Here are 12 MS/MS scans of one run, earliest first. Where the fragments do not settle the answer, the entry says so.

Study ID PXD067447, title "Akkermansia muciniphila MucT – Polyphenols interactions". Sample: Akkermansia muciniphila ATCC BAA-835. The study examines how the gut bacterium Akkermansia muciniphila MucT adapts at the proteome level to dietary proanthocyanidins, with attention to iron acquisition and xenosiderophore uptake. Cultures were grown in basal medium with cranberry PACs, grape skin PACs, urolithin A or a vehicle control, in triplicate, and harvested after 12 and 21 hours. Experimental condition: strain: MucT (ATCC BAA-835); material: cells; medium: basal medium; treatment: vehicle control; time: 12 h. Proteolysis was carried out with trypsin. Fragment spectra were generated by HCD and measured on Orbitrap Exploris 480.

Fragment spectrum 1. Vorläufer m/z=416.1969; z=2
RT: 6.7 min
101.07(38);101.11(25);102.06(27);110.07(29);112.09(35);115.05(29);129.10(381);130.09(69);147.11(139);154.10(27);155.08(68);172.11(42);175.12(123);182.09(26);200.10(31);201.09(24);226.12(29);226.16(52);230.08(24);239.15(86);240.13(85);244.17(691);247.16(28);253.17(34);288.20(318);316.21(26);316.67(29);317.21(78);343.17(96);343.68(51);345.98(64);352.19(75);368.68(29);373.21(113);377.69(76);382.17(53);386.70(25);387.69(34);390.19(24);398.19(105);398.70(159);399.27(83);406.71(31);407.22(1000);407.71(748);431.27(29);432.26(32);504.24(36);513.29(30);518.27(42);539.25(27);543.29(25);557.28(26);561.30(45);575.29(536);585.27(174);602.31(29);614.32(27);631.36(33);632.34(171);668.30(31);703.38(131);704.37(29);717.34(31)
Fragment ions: immonium K = 101.11; b2 = 115.05; y1-H2O = 129.10; y1-NH3 = 130.09; y1 = 147.11; y2-H2O = 226.16; b3 = 230.08; y2 = 244.17; y7 2+ = 387.69; y5 = 602.31; y6 = 717.34
Sequence: GGDDDKPK - 0.98
PTMs: none
Monoisotopic mass: 830.3770 Da
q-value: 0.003

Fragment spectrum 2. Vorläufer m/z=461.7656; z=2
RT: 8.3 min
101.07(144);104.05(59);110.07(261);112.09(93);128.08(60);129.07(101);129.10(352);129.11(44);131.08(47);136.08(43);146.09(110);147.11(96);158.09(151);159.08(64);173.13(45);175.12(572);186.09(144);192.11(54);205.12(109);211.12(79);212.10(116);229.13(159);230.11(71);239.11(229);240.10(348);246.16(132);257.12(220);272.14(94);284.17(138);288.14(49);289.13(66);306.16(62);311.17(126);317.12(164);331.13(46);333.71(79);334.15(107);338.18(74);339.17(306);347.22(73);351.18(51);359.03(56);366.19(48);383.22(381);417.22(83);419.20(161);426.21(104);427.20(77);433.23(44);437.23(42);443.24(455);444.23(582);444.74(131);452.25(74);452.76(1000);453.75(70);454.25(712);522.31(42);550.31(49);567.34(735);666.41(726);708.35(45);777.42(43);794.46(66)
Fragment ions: a1 = 101.07; immonium H = 110.07; immonium R-NH3 = 112.09; immonium R = 129.11; y1-NH3 = 158.09; y1 = 175.12; a2 = 229.13; b2-H2O = 239.11; b2-NH3 = 240.10; y2 = 246.16; b2 = 257.12; y5 2+ = 284.17; y6 2+ = 333.71; b3-H2O = 338.18; b3-NH3 = 339.17; y3-NH3 = 366.19; y3 = 383.22; y4-NH3 = 437.23; b4-NH3 = 452.25; precursor-H2O 2+ = 452.76; y4 = 454.25; b5-H2O = 522.31; y5-NH3 = 550.31; y5 = 567.34; y6 = 666.41; y7 = 794.46
Sequence: QQVLAHAR - 0.99
PTMs: none
Monoisotopic mass: 921.5144 Da
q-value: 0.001

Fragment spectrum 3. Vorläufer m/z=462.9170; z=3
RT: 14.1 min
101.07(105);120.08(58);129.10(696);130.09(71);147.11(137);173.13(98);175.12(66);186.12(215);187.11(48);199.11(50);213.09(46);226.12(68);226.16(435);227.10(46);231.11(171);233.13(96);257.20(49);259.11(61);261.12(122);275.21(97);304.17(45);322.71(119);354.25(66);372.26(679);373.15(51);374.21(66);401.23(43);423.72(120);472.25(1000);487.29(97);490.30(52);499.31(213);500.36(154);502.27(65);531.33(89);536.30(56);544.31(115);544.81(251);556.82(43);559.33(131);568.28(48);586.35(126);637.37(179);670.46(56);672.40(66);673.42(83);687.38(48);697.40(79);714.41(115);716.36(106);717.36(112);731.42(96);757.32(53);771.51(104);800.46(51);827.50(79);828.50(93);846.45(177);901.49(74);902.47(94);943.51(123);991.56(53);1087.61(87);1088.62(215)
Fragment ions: y1 = 175.12; b3-H2O = 226.12; y8 2+ = 423.72; y9 2+ = 472.25; y4-NH3 = 499.31; y7 = 731.42; y8 = 846.45; y9 = 943.51
Sequence: GSVSLPN(+0.98)GTGKNVR - 0.65

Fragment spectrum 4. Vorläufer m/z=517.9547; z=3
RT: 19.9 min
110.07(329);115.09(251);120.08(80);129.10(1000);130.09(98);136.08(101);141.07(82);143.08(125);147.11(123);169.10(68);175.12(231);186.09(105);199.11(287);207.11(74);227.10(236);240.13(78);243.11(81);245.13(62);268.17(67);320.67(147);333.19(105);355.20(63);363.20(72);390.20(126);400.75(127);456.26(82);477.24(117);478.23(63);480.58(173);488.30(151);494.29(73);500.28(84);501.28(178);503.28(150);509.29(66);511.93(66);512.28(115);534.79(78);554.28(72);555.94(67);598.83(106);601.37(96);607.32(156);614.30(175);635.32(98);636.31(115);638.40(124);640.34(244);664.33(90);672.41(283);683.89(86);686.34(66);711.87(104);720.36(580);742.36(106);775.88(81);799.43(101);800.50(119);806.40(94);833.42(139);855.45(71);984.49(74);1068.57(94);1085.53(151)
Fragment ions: immonium H = 110.07; y1-H2O = 129.10; y1-NH3 = 130.09; y1 = 147.11; b2 = 186.09; b3 = 243.11; y5 2+ = 320.67; y3 = 390.20; y12 3+ = 456.26; y4 = 503.28; precursor-NH3 3+ = 512.28; y9 2+ = 534.79; y10 2+ = 598.83; y5 = 640.34; y12 2+ = 683.89; b7 = 686.34; b8 = 799.43; y9 = 1068.57
Sequence: ANGLKSDLIHINQ(+0.98)K - 0.85; or ANGLKSDLIHIN(+0.98)QK - 0.10
Localization is not certain.
PTMs: deamidation on Q13
Monoisotopic mass: 1550.8417 Da

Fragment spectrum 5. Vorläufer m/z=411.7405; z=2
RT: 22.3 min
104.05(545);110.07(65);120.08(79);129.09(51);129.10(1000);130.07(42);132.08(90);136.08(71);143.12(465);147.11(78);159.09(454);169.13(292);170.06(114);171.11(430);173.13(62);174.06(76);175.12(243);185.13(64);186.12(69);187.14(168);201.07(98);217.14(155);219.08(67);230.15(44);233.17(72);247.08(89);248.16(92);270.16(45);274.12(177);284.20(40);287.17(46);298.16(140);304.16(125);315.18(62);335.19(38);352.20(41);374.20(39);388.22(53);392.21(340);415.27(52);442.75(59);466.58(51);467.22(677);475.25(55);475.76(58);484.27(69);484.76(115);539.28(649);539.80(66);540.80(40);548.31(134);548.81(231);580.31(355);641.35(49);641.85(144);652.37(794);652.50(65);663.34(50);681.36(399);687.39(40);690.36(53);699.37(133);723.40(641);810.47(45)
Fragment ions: immonium F = 120.08; y1-H2O = 129.10; a2 = 143.12; y1 = 147.11; b2 = 171.11; y2-H2O = 230.15; y2 = 248.16; b3 = 284.20; y3 = 335.19; y4-H2O = 374.20; y4 = 392.21; y5 = 539.28; y6 = 652.37; y7 = 723.40
Sequence: VALFGSTK - 0.99
PTMs: none
Monoisotopic mass: 821.4647 Da
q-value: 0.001

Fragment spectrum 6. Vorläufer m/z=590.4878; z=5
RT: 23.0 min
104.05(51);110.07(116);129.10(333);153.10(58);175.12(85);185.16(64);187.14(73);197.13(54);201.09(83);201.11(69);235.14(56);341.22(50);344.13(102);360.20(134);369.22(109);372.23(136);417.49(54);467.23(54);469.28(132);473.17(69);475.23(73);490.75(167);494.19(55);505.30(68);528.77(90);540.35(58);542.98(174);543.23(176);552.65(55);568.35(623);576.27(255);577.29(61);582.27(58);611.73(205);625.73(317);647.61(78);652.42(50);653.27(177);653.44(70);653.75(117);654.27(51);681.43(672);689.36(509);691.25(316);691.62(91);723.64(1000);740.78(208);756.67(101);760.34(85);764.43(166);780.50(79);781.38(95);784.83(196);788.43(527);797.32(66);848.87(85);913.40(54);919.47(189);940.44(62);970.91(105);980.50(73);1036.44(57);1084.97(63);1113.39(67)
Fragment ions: -
Sequence: unidentified

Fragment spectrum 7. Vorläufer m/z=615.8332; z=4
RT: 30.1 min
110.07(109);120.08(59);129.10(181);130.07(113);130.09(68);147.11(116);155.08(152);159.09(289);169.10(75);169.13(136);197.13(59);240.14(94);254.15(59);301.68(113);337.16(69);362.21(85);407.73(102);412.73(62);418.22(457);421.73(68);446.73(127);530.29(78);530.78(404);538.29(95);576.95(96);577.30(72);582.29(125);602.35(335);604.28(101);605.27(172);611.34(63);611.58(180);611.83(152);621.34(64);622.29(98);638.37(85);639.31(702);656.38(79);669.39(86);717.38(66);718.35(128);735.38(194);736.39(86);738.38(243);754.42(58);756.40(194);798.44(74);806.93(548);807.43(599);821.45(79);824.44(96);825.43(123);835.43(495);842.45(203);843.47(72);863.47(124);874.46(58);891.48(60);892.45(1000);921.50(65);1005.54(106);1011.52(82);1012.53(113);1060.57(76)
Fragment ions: immonium H = 110.07; y1-H2O = 129.10; y1-NH3 = 130.09; y1 = 147.11; y6 2+ = 301.68; b3 = 337.16; y14 3+ = 538.29; y6 = 602.35; b6-H2O = 604.28; b6-NH3 = 605.27; precursor-NH3 4+ = 611.58; precursor-NH3 4+ M+1 = 611.83; b6 = 622.29; b7-NH3 = 718.35; b7 = 735.38; y13 2+ = 756.40; y14 2+ = 806.93; y14 2+ M+1 = 807.43; y15 2+ = 863.47
Sequence: QAHIGDIITC(+71.04)HIRESIPTASVK - 0.40

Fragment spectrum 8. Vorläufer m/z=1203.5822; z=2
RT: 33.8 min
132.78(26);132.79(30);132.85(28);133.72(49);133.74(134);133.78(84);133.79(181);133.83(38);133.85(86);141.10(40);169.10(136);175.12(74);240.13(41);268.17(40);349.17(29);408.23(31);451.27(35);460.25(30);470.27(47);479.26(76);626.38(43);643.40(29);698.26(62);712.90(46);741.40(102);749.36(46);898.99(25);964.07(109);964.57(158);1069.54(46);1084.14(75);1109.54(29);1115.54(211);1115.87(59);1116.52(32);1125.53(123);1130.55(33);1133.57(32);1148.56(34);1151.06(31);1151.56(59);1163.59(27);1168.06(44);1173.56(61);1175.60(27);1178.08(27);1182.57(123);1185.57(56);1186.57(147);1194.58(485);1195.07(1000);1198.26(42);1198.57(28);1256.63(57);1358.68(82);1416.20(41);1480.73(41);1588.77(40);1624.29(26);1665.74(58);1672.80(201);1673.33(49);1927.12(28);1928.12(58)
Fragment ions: y1 = 175.12; y3 = 349.17; b4 = 470.27; b5 = 626.38; b6 = 741.40; y7 = 749.36; y11-H2O = 1115.54; b21 2+ = 1116.52; y11 = 1133.57; precursor-H2O 2+ = 1194.58; precursor-NH3 2+ = 1195.07; y16 = 1665.74
Sequence: LRAERDSAAC(+71.04)EAALEALSECAR - 0.35

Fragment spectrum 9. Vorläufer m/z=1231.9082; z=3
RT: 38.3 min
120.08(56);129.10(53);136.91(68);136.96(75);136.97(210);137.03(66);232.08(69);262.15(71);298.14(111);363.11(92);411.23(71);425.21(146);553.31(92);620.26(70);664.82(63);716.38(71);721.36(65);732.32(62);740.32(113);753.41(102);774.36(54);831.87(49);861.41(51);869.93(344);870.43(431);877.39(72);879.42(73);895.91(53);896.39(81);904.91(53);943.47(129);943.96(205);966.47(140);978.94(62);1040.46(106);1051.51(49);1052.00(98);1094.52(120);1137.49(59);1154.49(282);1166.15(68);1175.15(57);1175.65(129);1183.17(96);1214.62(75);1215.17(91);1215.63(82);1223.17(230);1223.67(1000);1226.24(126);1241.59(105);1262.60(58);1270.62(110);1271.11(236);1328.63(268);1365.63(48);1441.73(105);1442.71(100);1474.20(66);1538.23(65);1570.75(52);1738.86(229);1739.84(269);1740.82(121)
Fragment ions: immonium F = 120.08; b2 = 232.08; y2 = 262.15; internal PAE = 298.14; b3 = 363.11; internal PAEL = 411.23; y3 = 425.21; y4 = 553.31; b6 = 620.26; y10 2+ = 664.82; y5 = 716.38; y11 2+ = 721.36; b14 2+ = 740.32; b16-NH3 2+ = 831.87; y6-H2O = 861.41; y14 2+ = 869.93; y14 2+ M+1 = 870.43; b8 = 877.39; y6 = 879.42; b17-H2O 2+ = 895.91; b17-NH3 2+ = 896.39; b17 2+ = 904.91; y15 2+ = 943.47; y15 2+ M+1 = 943.96; y7 = 966.47; b9 = 1040.46; y17 2+ = 1051.51; y17 2+ M+1 = 1052.00; y8 = 1094.52; b10 = 1154.49; precursor-NH3 3+ = 1226.24; y9 = 1241.59; y22 2+ = 1270.62; y22 2+ M+1 = 1271.11; y10 = 1328.63; y11 = 1441.73; y12 = 1570.75; y14 = 1738.86
Sequence: C(+71.04)GMSGLKEYNPNGGLSEFPAELSFQSYYKYSR - 0.75

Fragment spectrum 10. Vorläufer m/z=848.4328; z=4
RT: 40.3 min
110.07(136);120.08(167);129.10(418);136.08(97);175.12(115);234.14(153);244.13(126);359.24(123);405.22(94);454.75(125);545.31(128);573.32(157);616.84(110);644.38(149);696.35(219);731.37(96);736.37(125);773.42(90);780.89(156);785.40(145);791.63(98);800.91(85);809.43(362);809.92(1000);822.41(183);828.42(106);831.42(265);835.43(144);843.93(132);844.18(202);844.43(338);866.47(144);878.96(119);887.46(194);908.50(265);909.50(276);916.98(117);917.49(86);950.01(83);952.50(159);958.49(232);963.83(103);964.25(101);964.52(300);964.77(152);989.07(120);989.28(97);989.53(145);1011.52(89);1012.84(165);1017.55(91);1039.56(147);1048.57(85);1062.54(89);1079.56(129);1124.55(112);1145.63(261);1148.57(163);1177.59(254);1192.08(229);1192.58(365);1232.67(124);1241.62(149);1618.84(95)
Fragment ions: -
Sequence: no confident match

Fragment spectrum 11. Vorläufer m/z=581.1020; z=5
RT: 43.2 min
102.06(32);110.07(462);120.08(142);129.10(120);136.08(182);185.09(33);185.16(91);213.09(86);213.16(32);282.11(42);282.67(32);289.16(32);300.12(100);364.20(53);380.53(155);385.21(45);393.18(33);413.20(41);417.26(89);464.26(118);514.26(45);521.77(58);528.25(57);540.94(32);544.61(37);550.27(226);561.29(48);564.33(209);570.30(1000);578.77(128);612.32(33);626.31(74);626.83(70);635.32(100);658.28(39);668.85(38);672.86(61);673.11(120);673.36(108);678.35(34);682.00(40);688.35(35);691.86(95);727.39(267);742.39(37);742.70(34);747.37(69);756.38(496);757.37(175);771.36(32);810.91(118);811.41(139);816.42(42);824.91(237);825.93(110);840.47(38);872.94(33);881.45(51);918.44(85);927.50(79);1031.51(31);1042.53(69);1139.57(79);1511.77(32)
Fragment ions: immonium E = 102.06; immonium H = 110.07; immonium F = 120.08; immonium Y = 136.08; internal PD-CO = 185.09; internal PD = 213.09; internal PDS-H2O = 282.11; y4 2+ = 282.67; y2 = 289.16; internal PDS = 300.12; y5 2+ = 364.20; y9 3+ = 380.53; internal IPDS = 413.20; y3 = 417.26; y7 2+ = 464.26; y8 2+ = 521.77; b9 2+ = 528.25; b14 3+ = 550.27; y9-H2O 2+ = 561.29; y4 = 564.33; y9 2+ = 570.30; b10 2+ = 578.77; b11-H2O 2+ = 626.31; y10 2+ = 626.83; b11 2+ = 635.32; b6 = 658.28; b12 2+ = 691.86; y5 = 727.39; b13-H2O 2+ = 747.37; b13 2+ = 756.38; b7 = 771.36; y13 2+ = 816.42; b14 2+ = 824.91; y6 = 840.47; b15-NH3 2+ = 872.94; b15 2+ = 881.45; b8 = 918.44; y7 = 927.50; y8 = 1042.53; y9 = 1139.57; b13 = 1511.77
Sequence: AAEDRDLFHTLIEHIPDSIYFKNR at M+1 - 0.99
PTMs: none
Monoisotopic mass: 2899.4617 Da
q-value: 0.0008

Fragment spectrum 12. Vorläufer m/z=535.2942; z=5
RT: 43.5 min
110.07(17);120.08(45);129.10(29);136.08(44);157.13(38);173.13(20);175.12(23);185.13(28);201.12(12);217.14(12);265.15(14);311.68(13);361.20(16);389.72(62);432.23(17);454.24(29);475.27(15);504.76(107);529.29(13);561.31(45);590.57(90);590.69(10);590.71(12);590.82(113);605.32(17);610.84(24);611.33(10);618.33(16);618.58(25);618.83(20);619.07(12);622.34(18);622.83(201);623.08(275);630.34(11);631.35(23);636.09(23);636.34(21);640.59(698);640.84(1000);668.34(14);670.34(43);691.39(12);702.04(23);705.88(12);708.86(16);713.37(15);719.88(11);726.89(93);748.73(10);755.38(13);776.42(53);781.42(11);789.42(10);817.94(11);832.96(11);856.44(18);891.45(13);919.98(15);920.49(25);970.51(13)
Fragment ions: immonium F = 120.08; a2 = 157.13; y1 = 175.12; b2 = 185.13; y5 2+ = 311.68; y7 2+ = 389.72; y8 2+ = 454.24; y4 = 475.27; y9 2+ = 504.76; y10 2+ = 561.31; y5-NH3 = 605.32; y11 2+ = 610.84; y5 = 622.34; y16 3+ = 631.35; y18 3+ = 702.04; b12 2+ = 726.89; y13 2+ = 755.38; b13 2+ = 776.42; b7 = 781.42; b14 2+ = 832.96
Sequence: IAEVRPDRLIC(+71.04)DVLTEGVFGSRR - 0.70